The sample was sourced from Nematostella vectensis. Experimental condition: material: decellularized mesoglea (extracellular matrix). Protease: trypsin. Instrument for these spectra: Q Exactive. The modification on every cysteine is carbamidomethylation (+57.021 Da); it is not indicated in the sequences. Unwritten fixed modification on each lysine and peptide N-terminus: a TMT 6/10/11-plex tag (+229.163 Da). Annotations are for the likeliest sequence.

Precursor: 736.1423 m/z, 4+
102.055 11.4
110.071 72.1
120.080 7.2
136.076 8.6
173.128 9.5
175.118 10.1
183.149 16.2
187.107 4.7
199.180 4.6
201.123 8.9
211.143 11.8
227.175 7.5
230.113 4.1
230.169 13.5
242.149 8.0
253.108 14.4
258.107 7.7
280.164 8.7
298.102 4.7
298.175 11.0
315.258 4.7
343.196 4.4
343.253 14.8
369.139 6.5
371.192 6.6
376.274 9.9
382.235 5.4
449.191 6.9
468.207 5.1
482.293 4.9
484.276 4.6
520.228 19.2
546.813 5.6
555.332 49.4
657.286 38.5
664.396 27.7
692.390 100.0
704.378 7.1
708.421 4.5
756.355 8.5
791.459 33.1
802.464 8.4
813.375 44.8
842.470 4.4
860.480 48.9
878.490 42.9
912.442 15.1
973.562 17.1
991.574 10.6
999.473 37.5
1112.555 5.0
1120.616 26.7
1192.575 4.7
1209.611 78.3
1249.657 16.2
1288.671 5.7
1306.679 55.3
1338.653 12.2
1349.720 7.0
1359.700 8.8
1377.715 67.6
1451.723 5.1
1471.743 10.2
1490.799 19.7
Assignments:
| m/z | ion |
|---|---|
| 175.118 | y1 +R |
| 449.191 | y3 +CN |
| 520.228 | y4 +A |
| 657.286 | y5 +H |
| 756.355 | y6 +V |
| 813.375 | y7 +G |
| 912.442 | y8 +V |
| 999.473 | y9 +S |
| 1112.555 | y10 +L |
| 1209.611 | y11 +P |
| 1338.653 | y12 +E |
| 343.253 | b1 +L |
| 555.332 | b3 +PD |
| 692.390 | b4 +H |
| 791.459 | b5 +V |
| 878.490 | b6 +S |
| 991.574 | b7 +L |
| 1120.616 | b8 +E |
| 1249.657 | b9 +E |
| 1306.679 | b10 +G |
| 1377.715 | b11 +A |
| 1490.799 | b12 +L |
| 1192.575 | y11-17 |
| 860.480 | b6-18 |
| 973.562 | b7-18 |
| 1288.671 | b10-18 |
| 1359.700 | b11-18 |
| 315.258 | a1 |
| 664.396 | a4 |
| 1349.720 | a11 |
| 173.128 | int SL-28 |
| 183.149 | int PL-28 |
| 187.107 | int VS |
| 199.180 | int LL-28 |
| 201.123 | int SL |
| 211.143 | int PL |
| 227.175 | int LL |
| 242.149 | int GAL |
| 258.107 | int EGA |
| 280.164 | int PLS-18 |
| 298.175 | int PLS |
| 343.196 | int SVGV |
| 371.192 | int EGAL |
| 102.055 | Imm-E |
| 110.071 | Imm-H |
| 230.169 | cleaved tag |
Best candidate: LPDHVSLEEGALLEPLSVGVHACNR
Certainty: 99%
Matched intensity: 90% | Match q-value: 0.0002 | Species: Nematostella vectensis | Residues the ladder does not order: P2-D3, C23-N24